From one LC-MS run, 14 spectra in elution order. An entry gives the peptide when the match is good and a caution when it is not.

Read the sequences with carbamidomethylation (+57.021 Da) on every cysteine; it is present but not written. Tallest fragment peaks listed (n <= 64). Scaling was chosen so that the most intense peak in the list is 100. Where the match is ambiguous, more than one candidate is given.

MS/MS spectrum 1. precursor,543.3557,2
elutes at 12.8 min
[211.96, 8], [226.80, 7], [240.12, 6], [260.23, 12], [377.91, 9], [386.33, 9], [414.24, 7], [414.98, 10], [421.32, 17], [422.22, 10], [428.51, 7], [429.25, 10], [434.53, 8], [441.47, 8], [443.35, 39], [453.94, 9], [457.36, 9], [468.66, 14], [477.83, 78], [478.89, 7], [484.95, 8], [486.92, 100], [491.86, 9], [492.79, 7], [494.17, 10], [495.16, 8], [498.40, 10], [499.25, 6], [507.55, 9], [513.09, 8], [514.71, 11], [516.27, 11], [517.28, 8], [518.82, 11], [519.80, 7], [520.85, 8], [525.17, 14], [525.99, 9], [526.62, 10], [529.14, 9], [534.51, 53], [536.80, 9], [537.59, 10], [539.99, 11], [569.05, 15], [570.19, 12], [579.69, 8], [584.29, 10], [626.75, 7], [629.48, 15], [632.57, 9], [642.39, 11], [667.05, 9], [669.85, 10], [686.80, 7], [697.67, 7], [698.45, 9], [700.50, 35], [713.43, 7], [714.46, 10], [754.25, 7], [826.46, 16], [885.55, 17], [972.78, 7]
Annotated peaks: 457.36 is b4, 477.83 is y8-H2O^2, 486.92 is y8^2, 516.27 is y4, 534.51 is precursor-H2O^2, 629.48 is y5, 698.45 is b6
Ranked matches:
- LTAK[+43.0058]LKLQK, probability 65%

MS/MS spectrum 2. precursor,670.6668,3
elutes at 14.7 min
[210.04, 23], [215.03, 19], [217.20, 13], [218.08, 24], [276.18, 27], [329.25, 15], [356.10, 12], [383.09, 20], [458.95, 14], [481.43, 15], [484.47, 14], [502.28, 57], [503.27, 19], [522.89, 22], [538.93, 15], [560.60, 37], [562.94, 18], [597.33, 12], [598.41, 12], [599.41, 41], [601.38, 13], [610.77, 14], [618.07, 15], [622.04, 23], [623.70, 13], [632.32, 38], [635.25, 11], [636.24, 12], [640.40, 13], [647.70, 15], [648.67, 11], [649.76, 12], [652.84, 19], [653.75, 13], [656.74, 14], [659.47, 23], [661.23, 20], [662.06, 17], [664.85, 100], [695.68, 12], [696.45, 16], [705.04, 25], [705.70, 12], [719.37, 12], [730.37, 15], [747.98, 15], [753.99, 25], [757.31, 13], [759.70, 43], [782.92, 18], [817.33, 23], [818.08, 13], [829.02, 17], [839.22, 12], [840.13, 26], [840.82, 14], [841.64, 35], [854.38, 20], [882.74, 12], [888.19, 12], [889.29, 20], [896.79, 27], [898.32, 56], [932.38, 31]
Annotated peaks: 215.03 is b2, 276.18 is y2, 329.25 is b3, 502.28 is y4, 503.27 is y4+i, 599.41 is y17^3, 601.38 is y5, 632.32 is y18^3, 640.40 is b13^2, 705.04 is b14^2, 730.37 is y6, 759.70 is y15^2, 817.33 is y7, 840.82 is y16^2, 898.32 is y17^2, 932.38 is b18^2
Ranked matches:
- DVNYKTKGTGGASEVPEEK via the M+1 peak, probability 99%
Monoisotopic mass: 2007.9749 Da
Protein: Calponin-like protein OV9M (clik-1, Q23050)
Location: 175-193

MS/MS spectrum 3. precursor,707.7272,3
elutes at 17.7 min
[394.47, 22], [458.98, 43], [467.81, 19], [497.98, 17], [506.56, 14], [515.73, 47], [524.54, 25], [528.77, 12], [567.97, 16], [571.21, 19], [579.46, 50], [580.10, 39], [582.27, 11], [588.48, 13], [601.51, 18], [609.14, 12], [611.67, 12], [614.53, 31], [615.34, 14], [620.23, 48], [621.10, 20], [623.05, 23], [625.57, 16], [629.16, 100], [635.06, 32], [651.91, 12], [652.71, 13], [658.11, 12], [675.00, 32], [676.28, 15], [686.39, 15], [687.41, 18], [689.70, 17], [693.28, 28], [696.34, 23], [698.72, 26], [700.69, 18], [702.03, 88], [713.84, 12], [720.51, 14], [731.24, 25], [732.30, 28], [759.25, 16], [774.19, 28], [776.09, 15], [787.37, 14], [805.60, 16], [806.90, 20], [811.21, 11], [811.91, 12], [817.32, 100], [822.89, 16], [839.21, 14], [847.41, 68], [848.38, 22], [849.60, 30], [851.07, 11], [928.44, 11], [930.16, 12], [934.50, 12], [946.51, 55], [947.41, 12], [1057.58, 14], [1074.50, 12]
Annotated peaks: 467.81 is b8^2, 524.54 is b9^2, 588.48 is b10^2, 702.03 is precursor-H2O^3, 732.30 is y7, 787.37 is b7-H2O, 805.60 is b7, 847.41 is y8, 848.38 is y8+i, 934.50 is b8, 946.51 is y9, 947.41 is y9+i, 1074.50 is y10
Ranked matches:
- QKKAHLVEIQVN[+0.9840]GGTIEQK, probability 85%
Monoisotopic mass: 2120.1590 Da
Protein: Large ribosomal subunit protein uL3 (rpl-3, P50880)
Location: 175-193

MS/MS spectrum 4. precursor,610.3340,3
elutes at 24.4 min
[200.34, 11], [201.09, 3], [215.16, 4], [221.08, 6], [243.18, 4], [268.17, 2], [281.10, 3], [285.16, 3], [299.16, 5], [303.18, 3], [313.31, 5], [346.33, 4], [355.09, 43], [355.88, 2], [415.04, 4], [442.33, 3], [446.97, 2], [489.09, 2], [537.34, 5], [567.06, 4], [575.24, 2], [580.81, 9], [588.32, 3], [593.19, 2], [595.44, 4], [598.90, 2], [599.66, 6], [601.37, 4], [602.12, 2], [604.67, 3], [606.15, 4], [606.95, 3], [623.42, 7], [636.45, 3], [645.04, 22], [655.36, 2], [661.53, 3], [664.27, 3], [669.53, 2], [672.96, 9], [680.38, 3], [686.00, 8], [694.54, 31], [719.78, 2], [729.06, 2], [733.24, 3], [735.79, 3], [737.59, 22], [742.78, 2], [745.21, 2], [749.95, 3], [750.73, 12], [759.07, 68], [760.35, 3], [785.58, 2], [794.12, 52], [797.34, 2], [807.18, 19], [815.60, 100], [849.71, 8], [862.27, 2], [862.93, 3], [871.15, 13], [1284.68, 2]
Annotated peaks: 200.34 is b2, 313.31 is b3, 346.33 is y2, 442.33 is b4, 537.34 is y8^2, 580.81 is y14-H2O^3, 588.32 is y4, 601.37 is y9^2, 645.04 is y10^2, 694.54 is y11^2, 759.07 is y12^2, 815.60 is y13^2
Ranked matches:
- AQIEVSQIRSEIEK[+43.0058]R, probability 60%

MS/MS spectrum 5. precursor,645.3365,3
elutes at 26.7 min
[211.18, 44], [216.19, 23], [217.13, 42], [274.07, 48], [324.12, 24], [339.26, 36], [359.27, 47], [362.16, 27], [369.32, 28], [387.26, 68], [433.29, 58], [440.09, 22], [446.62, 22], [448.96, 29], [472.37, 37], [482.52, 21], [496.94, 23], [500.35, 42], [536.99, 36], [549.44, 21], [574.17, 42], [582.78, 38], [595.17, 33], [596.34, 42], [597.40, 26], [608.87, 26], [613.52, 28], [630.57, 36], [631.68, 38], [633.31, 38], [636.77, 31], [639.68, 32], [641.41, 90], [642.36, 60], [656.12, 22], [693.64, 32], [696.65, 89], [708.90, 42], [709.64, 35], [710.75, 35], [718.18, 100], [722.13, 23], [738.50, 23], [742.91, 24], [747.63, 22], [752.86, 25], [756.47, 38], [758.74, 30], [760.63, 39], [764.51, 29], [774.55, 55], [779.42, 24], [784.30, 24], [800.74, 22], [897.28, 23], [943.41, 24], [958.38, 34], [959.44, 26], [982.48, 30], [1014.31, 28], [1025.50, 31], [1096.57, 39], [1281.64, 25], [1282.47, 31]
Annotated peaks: 217.13 is b2, 274.07 is b3, 362.16 is y3, 387.26 is b4, 433.29 is y4, 446.62 is y12^3 or b9-H2O^2, 500.35 is b5, 596.34 is y5, 639.68 is precursor-H2O^3, 718.18 is y13^2, 774.55 is y14^2, 1025.50 is y9, 1096.57 is y10
Ranked matches:
- SEGIIPIQAGSNK[+43.0058]YASQK, probability 65%

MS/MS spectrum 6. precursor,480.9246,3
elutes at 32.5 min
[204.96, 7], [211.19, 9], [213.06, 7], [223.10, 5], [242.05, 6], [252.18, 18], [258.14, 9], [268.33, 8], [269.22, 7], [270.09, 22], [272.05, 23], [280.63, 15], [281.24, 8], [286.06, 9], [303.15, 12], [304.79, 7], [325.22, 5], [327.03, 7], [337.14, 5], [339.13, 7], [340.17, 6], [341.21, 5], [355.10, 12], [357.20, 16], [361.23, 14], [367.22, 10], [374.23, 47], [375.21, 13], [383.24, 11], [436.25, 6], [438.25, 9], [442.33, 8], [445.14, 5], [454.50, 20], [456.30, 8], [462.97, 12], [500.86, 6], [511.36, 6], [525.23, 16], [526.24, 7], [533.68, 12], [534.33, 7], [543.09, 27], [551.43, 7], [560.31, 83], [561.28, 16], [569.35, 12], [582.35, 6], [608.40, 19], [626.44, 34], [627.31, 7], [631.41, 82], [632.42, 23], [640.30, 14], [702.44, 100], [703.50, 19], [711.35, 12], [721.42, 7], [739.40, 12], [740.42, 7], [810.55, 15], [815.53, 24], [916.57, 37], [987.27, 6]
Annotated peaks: 303.15 is y2, 304.79 is b7-H2O^2, 357.20 is b4, 361.23 is b8-H2O^2, 374.23 is y3, 375.21 is y3+i, 436.25 is b5-H2O, 525.23 is b6, 526.24 is b6+i, 543.09 is y10^2, 560.31 is y4, 561.28 is y4+i, 608.40 is b7-H2O, 626.44 is b7, 627.31 is b7+i, 631.41 is y5, 632.42 is y5+i, 702.44 is y6, 703.50 is y6+i, 721.42 is b8-H2O, 739.40 is b8, 740.42 is b8+i, 810.55 is b9, 815.53 is y7, 916.57 is y8
Ranked matches:
- AVADPATLAAWAQR, probability 99%
Monoisotopic mass: 1439.7521 Da
Protein: Myosin-11 (nmy-1, Q20641)
Location: 13-26
Specificity: one end was not made by the enzyme

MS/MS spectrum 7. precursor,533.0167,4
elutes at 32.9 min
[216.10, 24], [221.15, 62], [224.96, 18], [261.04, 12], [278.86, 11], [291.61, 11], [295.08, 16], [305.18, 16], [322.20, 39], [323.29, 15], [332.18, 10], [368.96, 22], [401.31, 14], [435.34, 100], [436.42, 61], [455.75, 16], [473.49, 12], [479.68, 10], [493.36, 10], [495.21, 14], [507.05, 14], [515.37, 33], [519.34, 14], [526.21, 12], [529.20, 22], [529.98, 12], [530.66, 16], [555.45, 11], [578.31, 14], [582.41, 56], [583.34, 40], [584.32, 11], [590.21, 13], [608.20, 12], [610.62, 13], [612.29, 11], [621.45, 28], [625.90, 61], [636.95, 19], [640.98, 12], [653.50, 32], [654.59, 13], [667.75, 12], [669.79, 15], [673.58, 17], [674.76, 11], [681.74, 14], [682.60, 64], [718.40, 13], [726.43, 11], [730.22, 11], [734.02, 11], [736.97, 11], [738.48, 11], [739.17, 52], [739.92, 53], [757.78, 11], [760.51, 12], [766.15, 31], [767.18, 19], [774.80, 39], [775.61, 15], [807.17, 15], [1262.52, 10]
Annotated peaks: 216.10 is b2, 305.18 is y2-NH3, 322.20 is y2, 435.34 is y3, 519.34 is b5, 578.31 is a6, 582.41 is y4, 590.21 is y10^2 or b11^2, 653.50 is y5, 654.59 is y5+i, 681.74 is b13^2 or y18^3, 718.40 is b7-NH3, 739.17 is b14^2, 774.80 is b15^2
Ranked matches:
- SKN[+0.9840]GMSEDTRAALNAFLFR, probability 55%
- SKNGMSEDTR[+0.9840]AALNAFLFR, probability 15%
Same sequence; the site is what is uncertain.

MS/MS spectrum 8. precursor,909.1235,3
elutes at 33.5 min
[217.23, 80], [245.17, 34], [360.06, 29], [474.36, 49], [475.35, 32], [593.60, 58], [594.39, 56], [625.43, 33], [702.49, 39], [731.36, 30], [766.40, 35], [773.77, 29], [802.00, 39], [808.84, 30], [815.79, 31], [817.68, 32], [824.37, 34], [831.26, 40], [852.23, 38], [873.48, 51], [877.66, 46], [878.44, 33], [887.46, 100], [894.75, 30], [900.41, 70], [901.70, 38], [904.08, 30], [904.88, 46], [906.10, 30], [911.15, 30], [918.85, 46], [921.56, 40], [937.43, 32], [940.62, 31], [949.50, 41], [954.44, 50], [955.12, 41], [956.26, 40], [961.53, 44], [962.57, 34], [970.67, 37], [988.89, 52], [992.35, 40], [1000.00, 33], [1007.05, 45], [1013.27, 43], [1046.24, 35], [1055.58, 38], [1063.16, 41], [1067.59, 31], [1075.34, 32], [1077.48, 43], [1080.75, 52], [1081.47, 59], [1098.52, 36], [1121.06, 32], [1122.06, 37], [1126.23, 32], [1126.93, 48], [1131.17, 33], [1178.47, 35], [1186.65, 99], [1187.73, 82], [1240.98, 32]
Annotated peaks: 217.23 is a2, 245.17 is b2, 360.06 is b3 or b6^2, 474.36 is b4, 702.49 is y7, 817.68 is y8, 911.15 is b18^2, 954.44 is b19^2 or y20^2, 961.53 is y10, 962.57 is y10+i, 1077.48 is y22^2, 1186.65 is y13, 1187.73 is y13+i, 1240.98 is y25^2
Ranked matches:
- MIDNPFVASYAVTEPGAGSDVAGVKTK via the M+1 peak, probability 90%
Monoisotopic mass: 2723.3476 Da
Protein: Medium-chain specific acyl-CoA dehydrogenase, mitochondrial (acdh-7, Q22781)
Location: 136-162

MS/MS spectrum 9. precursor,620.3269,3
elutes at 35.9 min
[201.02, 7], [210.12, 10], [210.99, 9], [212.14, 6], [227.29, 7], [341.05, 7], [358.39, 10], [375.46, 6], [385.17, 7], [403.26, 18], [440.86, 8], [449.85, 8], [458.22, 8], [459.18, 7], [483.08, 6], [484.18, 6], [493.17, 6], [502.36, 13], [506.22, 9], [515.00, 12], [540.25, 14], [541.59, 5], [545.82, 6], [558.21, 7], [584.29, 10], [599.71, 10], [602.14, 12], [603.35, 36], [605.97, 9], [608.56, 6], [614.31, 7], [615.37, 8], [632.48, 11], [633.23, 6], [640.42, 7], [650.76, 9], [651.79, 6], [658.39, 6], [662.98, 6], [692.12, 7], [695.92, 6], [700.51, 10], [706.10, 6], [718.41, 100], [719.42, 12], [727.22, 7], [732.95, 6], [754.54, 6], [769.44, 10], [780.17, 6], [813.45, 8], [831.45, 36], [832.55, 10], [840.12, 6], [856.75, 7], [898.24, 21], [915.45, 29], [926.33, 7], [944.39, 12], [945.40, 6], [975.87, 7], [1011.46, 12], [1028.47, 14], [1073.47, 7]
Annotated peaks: 403.26 is y3, 458.22 is b8^2, 502.36 is y4, 506.22 is b9-NH3^2 or b9-H2O^2, 515.00 is b9^2, 540.25 is b5-H2O, 558.21 is b5, 603.35 is y5, 615.37 is b6, 718.41 is y6, 719.42 is y6+i, 769.44 is b7-NH3, 813.45 is y7-H2O, 831.45 is y7, 832.55 is y7+i, 915.45 is b8, 1011.46 is b9-NH3, 1028.47 is b9
Ranked matches:
- GHYTVGK[+43.0058]ELIDTVLDR, probability 90%
Monoisotopic mass: 1857.9585 Da

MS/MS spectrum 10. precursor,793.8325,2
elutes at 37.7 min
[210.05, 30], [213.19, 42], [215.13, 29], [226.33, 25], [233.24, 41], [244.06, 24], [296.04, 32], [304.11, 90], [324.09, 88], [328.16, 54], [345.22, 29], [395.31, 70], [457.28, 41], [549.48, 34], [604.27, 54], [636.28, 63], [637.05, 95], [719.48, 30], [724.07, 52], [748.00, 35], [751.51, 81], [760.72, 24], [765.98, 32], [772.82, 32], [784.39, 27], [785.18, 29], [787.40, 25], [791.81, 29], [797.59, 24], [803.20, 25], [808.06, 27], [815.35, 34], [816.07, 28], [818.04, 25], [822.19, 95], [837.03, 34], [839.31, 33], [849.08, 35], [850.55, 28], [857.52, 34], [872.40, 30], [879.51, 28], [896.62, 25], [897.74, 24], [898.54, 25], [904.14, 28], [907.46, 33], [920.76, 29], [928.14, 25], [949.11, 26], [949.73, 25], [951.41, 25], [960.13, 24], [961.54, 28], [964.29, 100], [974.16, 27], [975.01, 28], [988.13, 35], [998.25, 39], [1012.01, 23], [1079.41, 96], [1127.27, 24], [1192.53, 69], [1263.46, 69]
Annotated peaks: 213.19 is y2, 296.04 is a2, 324.09 is b2, 328.16 is y3, 395.31 is b3, 457.28 is y4, 604.27 is y5, 751.51 is y6, 785.18 is precursor-H2O^2, 850.55 is y7, 907.46 is y8, 964.29 is y9, 1079.41 is y10, 1192.53 is y11, 1263.46 is y12
Ranked matches:
- YCALDGGVFFEDGH, probability 99%
Monoisotopic mass: 1585.6507 Da
Protein: Nematode cuticle collagen N-terminal domain-containing protein (col-124, Q9NAR3)
Location: 276-289
Specificity: one end was not made by the enzyme

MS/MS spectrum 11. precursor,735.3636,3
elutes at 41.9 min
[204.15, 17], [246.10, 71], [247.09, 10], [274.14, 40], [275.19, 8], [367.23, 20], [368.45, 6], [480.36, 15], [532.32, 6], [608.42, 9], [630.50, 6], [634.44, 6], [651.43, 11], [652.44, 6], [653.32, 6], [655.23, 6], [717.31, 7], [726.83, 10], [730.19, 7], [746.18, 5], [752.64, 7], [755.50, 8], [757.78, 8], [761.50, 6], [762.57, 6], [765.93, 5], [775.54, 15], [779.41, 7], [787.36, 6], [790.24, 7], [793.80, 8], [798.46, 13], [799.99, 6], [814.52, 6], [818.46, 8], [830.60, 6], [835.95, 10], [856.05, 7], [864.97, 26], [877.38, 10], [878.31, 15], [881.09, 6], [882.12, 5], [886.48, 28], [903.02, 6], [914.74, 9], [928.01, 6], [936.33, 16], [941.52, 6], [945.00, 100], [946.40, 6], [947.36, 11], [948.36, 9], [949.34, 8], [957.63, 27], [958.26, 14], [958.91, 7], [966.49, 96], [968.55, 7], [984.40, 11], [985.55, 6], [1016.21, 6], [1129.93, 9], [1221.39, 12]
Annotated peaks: -
Ranked matches: not identified

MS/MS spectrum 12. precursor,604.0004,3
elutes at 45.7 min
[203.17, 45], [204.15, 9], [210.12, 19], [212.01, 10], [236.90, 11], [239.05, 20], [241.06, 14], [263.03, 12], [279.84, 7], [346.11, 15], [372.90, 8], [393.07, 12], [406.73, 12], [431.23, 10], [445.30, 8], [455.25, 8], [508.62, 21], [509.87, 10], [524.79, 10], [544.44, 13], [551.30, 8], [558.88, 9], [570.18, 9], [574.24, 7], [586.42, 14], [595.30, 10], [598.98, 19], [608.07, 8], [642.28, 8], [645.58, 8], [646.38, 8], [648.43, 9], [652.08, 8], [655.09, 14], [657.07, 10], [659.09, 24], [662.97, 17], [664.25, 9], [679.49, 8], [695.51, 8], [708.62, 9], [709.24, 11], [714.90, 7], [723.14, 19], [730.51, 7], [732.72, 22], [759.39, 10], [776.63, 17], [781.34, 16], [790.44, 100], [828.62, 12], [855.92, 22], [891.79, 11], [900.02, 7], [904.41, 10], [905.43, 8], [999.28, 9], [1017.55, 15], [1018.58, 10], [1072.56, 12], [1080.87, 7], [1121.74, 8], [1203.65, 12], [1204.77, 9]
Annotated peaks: 203.17 is a2, 346.11 is b3, 558.88 is y10^2, 648.43 is y6, 659.09 is y12^2, 732.72 is y13^2, 759.39 is y7-NH3, 776.63 is y7, 855.92 is y15^2, 904.41 is y8, 1017.55 is y9, 1018.58 is y9+i, 1203.65 is y11, 1204.77 is y11+i
Ranked matches:
- VMDFLSVIQKSAETLK via the M+1 peak, probability 98%
Monoisotopic mass: 1807.9754 Da
Protein: Sjogren's syndrome/scleroderma autoantigen 1 (Autoantigen p27) (CELE_Y39A1A.3, G5EEN7)
Location: 192-207

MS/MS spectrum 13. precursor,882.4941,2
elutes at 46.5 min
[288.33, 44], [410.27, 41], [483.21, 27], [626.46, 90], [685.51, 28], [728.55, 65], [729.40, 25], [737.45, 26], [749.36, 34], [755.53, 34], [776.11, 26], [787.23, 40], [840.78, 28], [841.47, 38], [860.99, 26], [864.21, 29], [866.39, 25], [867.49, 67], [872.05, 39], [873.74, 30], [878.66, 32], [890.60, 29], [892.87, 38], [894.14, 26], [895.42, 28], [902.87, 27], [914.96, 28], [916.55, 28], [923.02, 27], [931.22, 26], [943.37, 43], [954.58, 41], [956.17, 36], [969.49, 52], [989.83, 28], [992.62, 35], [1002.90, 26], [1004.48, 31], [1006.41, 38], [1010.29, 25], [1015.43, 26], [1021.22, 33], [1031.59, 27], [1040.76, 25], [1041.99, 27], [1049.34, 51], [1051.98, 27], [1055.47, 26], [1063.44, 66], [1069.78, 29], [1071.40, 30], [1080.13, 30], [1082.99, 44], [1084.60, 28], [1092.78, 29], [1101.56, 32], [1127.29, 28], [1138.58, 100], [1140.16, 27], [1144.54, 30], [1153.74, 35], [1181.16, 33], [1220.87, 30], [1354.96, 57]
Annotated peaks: 483.21 is b4, 728.55 is y6, 729.40 is y6+i, 841.47 is y7, 873.74 is precursor-H2O^2, 969.49 is y8, 1082.99 is y9, 1153.74 is y10
Ranked matches:
- TSFFQALQIPTK[+43.0058]IAR, probability 35%

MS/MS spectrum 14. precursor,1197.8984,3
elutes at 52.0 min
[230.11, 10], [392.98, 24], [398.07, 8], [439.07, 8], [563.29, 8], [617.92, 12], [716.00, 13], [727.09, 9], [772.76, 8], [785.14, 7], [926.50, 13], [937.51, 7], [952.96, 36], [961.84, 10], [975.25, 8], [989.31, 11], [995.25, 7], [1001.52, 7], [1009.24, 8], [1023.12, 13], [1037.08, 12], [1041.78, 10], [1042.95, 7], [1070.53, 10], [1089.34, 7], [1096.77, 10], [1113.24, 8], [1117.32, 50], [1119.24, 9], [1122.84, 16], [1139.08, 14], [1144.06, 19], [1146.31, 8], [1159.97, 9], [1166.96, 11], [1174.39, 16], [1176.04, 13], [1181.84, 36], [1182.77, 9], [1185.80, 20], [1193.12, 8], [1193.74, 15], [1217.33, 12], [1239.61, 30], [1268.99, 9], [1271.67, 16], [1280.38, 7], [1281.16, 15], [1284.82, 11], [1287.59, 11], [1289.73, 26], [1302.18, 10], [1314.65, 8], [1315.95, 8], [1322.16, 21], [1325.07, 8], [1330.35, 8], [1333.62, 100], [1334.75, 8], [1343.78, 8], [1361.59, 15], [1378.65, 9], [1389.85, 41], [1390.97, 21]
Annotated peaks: 230.11 is b2, 392.98 is b3, 617.92 is y11^2, 716.00 is y13^2, 772.76 is y14^2, 785.14 is a6, 926.50 is b7, 952.96 is y17^2, 975.25 is y8, 995.25 is b8-H2O, 1117.32 is y20^2, 1181.84 is y21^2, 1280.38 is y23-H2O^2, 1289.73 is y23^2, 1333.62 is y12, 1334.75 is y12+i, 1343.78 is b24^2, 1389.85 is y25^2
Ranked matches:
- NDYSFWLSTDEPMTPMMNPVTGTAIRPYISR via the M+1 peak, probability 90%
Monoisotopic mass: 3589.6680 Da
Protein: Collagen alpha-1(IV) chain (emb-9, P17139)
Location: 1607-1637

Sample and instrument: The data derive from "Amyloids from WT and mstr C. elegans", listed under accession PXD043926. Taxon: Caenorhabditis elegans. Recorded for this sample: strain: N2; genotype: wild type; material: whole worms; time: young adult; extract: amyloid enrichment (water-recovered, NaCl-precipitated insoluble fraction). Proteins were subjected to digestion with trypsin. The mass spectrometer used was Orbitrap Fusion Lumos, with HCD as the fragmentation method. The fragment scans are low resolution (about ±0.5 m/z).